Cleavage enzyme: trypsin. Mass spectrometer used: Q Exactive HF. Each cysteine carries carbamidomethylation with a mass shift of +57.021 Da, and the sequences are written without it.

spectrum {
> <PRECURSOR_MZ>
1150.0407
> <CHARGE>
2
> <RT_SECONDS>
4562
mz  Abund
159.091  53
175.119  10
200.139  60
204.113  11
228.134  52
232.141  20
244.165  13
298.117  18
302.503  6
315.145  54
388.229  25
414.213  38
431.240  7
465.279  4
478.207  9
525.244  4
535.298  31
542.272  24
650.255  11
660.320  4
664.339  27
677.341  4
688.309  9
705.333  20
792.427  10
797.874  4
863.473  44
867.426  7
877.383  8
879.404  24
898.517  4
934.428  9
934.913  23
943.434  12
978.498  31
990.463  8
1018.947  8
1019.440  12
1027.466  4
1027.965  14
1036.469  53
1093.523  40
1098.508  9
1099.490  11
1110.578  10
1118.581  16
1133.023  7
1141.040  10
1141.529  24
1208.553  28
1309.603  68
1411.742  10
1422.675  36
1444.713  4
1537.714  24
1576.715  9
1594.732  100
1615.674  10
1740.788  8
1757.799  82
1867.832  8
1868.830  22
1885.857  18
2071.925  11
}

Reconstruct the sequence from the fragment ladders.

The neutral mass of the precursor (m/z 1150.0407, 2+) is 2298.067 Da.

y-ion ladder, read starting at the C-terminus, from H2O plus a proton (19.018):
y1 175.119: +156.101 = R
y2 232.141: +57.022 = G
y 388.229: +156.088 = tentatively R, or G + V, order unknown
y 535.298: +147.069 = F
y 664.339: +129.041 = E
y 792.427: +128.088 = K
y 863.473: +71.046 = A
y 978.498: +115.025 = D
y 1093.523: +115.025 = D
y 1208.553: +115.030 = D
y 1309.603: +101.050 = T
y 1422.675: +113.072 = L/I
y 1537.714: +115.039 = D
y 1594.732: +57.018 = G
y 1757.799: +163.067 = Y
y 1885.857: +128.058 = Q
y 2071.925: +186.068 = W
Mass difference, last y ion to MH+: 227.15 = tentatively A + R, or K + V, order unknown

b series, read from the N-terminus, beginning at a proton (1.007):
b2 228.134: +227.127 = tentatively A + R, or L/I + N, or Q + V, order unknown
b3 414.213: +186.079 = W
b4 542.272: +128.059 = Q
b5 705.333: +163.061 = Y
b7 877.383: +172.050 = tentatively D + G, order unknown
b8 990.463: +113.080 = L/I

Combined: <gap 227.127>WQYGDLTDDDAKEF<gap 156.088>GR. These steps give only the mass of each gap. Each L may be isoleucine.

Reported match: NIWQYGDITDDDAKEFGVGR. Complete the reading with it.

The gap of 227.127 is NI, calculated 227.127.
The gap of 156.088 is GV, calculated 156.090.
Calculated mass 2298.055 Da; observed 2298.067 Da.

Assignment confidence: very high
Interpreted peaks: 159.091 immonium W, 175.119 y1, 200.139 a2, 228.134 b2, 232.141 y2, 315.145 internal WQ, 388.229 y4, 414.213 b3, 478.207 internal WQY, 525.244 b4-NH3, 535.298 y5, 542.272 b4, 664.339 y6, 677.341 a5, 688.309 b5-NH3, 705.333 b5, 792.427 y7, 797.874 y15++, 863.473 y8, 877.383 b7, 879.404 y16++, 934.428 y17-H2O++, 934.913 y17-NH3++, 943.434 y17++, 978.498 y9, 990.463 b8, 1027.466 y18-H2O++, 1027.965 y18-NH3++, 1036.469 y18++, 1093.523 y10, 1141.040 p-H2O++, 1141.529 p-NH3++, 1208.553 y11, 1309.603 y12, 1422.675 y13, 1537.714 y14, 1576.715 y15-H2O, 1594.732 y15, 1740.788 y16-NH3, 1757.799 y16, 1867.832 y17-H2O, 1868.830 y17-NH3, 1885.857 y17, 2071.925 y18